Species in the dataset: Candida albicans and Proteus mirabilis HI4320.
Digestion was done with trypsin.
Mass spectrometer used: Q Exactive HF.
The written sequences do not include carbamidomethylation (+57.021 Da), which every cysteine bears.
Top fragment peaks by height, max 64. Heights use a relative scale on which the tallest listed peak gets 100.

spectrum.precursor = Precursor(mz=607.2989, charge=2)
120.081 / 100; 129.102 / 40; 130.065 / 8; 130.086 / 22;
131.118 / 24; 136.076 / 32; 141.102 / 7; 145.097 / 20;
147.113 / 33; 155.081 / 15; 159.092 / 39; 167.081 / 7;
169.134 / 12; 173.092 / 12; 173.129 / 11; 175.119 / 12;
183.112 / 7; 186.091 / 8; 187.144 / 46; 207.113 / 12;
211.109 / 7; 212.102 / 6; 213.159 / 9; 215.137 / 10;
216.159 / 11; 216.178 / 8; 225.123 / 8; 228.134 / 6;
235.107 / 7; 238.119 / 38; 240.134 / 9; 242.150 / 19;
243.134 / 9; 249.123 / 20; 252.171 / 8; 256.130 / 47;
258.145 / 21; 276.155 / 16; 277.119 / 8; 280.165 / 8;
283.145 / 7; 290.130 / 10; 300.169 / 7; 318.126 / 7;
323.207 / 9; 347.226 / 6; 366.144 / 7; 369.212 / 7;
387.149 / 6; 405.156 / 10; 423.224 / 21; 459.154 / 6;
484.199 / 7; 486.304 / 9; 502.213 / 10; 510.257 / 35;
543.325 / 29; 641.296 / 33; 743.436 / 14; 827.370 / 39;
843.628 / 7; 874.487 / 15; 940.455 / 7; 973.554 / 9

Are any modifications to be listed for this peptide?
No, there is none to report.

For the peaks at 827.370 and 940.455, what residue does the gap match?
For a gap of 113.085, the match is leucine or isoleucine (L/I), with residue mass 113.084.

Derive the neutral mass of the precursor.
By the relation M = (m/z − 1.00728) × 2, M is 1212.583 Da.

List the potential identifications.
ATTIWMSFEK
Confidence in the match: confident, 99%

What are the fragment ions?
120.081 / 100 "immonium F"; 129.102 / 40 "y(1)-H2O"; 130.065 / 8 "unassigned"; 130.086 / 22 "y(1)-NH3";
131.118 / 24 "unassigned"; 136.076 / 32 "unassigned"; 141.102 / 7 "unassigned"; 145.097 / 20 "a(2)";
147.113 / 33 "y(1)"; 155.081 / 15 "b(2)-H2O"; 159.092 / 39 "immonium W"; 167.081 / 7 "unassigned";
169.134 / 12 "unassigned"; 173.092 / 12 "b(2)"; 173.129 / 11 "unassigned"; 175.119 / 12 "unassigned";
183.112 / 7 "unassigned"; 186.091 / 8 "unassigned"; 187.144 / 46 "TI-CO internal"; 207.113 / 12 "SF-CO internal";
211.109 / 7 "unassigned"; 212.102 / 6 "unassigned"; 213.159 / 9 "unassigned"; 215.137 / 10 "TI internal";
216.159 / 11 "unassigned"; 216.178 / 8 "unassigned"; 225.123 / 8 "unassigned"; 228.134 / 6 "unassigned";
235.107 / 7 "SF internal"; 238.119 / 38 "unassigned"; 240.134 / 9 "unassigned"; 242.150 / 19 "unassigned";
243.134 / 9 "unassigned"; 249.123 / 20 "FE-CO internal"; 252.171 / 8 "unassigned"; 256.130 / 47 "b(3)-H2O";
258.145 / 21 "y(2)-H2O"; 276.155 / 16 "y(2)"; 277.119 / 8 "FE internal"; 280.165 / 8 "unassigned";
283.145 / 7 "unassigned"; 290.130 / 10 "WM-CO internal"; 300.169 / 7 "IW internal"; 318.126 / 7 "WM internal";
323.207 / 9 "unassigned"; 347.226 / 6 "unassigned"; 366.144 / 7 "unassigned"; 369.212 / 7 "b(4)-H2O";
387.149 / 6 "WMS-H2O internal"; 405.156 / 10 "WMS internal"; 423.224 / 21 "y(3)"; 459.154 / 6 "unassigned";
484.199 / 7 "unassigned"; 486.304 / 9 "unassigned"; 502.213 / 10 "unassigned"; 510.257 / 35 "y(4)";
543.325 / 29 "unassigned"; 641.296 / 33 "y(5)"; 743.436 / 14 "unassigned"; 827.370 / 39 "y(6)";
843.628 / 7 "unassigned"; 874.487 / 15 "unassigned"; 940.455 / 7 "y(7)"; 973.554 / 9 "unassigned"
Apparently also in the isolation window: KPYPDMDMVSIGPTIR/3 at m/z 607.31, with y(1) 175.12, y(4) 486.30, y(5) 543.33, y(7) 743.44, y(9) 973.55